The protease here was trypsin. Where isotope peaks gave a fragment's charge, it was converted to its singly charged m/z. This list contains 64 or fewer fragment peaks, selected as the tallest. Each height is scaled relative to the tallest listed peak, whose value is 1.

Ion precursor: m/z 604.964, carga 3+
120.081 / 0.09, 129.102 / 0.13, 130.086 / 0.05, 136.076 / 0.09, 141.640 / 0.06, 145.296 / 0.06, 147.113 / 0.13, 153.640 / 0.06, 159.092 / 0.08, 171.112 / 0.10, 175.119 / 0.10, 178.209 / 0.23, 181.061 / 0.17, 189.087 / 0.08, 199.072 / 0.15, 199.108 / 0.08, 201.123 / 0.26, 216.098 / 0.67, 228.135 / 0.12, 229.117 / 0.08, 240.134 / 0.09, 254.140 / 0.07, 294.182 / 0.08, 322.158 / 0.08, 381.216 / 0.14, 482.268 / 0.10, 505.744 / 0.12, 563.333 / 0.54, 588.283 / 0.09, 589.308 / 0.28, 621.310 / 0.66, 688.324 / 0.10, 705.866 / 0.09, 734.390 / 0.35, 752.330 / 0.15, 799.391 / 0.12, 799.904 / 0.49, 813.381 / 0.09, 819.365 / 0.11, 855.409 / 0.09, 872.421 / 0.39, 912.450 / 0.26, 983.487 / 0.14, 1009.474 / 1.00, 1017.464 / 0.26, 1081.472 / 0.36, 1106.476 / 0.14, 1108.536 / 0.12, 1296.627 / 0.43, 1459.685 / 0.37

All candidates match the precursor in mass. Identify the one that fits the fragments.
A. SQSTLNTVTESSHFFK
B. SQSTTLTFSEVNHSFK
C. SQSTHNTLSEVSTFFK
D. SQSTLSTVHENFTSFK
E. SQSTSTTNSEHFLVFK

Answer D: SQSTLSTVHENFTSFK. Matched fragment ions of the b and y series: 5 for A, 5 for B, 4 for C, 10 for D and 4 for E.

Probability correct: 99%
Fragment annotation:
  1009.474 y8
  216.098 b2
  1296.627 y11
  872.421 y7
  199.072 b2-17
  381.216 y3
  147.113 y1
  129.102 y1-18
  799.391 y14^2
  1108.536 y9
  482.268 y4
  688.324 b7-17
  120.081 Imm-F
  294.182 y2
  130.086 y1-17